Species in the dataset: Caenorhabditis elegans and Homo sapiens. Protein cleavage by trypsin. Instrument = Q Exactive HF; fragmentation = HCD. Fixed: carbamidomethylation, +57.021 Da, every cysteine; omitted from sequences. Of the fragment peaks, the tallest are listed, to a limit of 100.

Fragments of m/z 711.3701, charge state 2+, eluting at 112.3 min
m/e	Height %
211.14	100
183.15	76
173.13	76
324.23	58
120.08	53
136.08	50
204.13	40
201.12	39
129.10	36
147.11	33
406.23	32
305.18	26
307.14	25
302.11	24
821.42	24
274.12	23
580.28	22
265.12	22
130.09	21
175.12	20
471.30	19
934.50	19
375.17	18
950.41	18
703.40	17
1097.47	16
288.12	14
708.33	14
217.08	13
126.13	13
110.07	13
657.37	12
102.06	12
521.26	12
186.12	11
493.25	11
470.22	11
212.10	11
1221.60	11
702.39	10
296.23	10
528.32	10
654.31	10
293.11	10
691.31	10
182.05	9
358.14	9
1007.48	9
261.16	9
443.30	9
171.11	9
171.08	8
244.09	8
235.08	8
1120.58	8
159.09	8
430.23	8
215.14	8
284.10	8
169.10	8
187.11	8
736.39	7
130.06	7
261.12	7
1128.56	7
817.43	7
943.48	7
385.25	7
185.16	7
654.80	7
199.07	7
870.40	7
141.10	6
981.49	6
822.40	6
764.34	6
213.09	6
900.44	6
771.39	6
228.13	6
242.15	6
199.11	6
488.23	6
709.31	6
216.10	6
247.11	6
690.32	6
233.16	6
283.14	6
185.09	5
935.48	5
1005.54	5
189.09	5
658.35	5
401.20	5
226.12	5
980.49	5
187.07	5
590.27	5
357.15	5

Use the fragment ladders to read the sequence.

Precursor at m/z 711.3701 and 2+, hence neutral mass 1420.726 Da.

y ions, from the C-terminus, starting at water plus a proton (19.018):
y1 147.11: +128.09 = K
y2 307.14: +160.03 = C(+57.02)
y4 493.25: +186.11 = a gap that may be S + V (this step gives no order)
y5 580.28: +87.03 = S
y6 708.33: +128.05 = Q
y7 821.42: +113.09 = L/I
y8 934.50: +113.08 = L/I
y9 1005.54: +71.04 = A
y10 1120.58: +115.04 = D
Final y -> MH+: 301.15 = a gap, left open

b-ion ladder, read starting at the N-terminus, from a single proton (1.007):
b2 201.12: +200.11 = a gap that may be L/I + S, or T + V (this step gives no order)
b? 488.23: +287.11 = a gap that may be T + W (this step gives no order)

Across the two ladders, b 201.12 to the complement of y 1120.58: 101.04 = T

So far the sequence reads {200.11}TDALLQS{186.11}CK, with masses in place of the unread parts. L stands for leucine or isoleucine, which have the same mass.

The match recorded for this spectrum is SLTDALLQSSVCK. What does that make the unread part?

SL weighs 200.116, for the gap of 200.11.
SV weighs 186.100, for the gap of 186.11.
The whole peptide comes to 1420.723 Da, against 1420.726 measured.

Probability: 99%
Explained peaks: [(129.10, "y1-18"), (130.09, "y1-17"), (147.11, "y1"), (173.13, "a2"), (201.12, "b2"), (288.12, "internal TDA"), (307.14, "y2"), (401.20, "internal LTDA"), (470.22, "b5-18"), (488.23, "b5"), (493.25, "y4"), (580.28, "y5"), (690.32, "y6-18"), (691.31, "y6-17"), (708.33, "y6"), (821.42, "y7"), (934.50, "y8"), (1005.54, "y9"), (1120.58, "y10"), (1221.60, "y11")]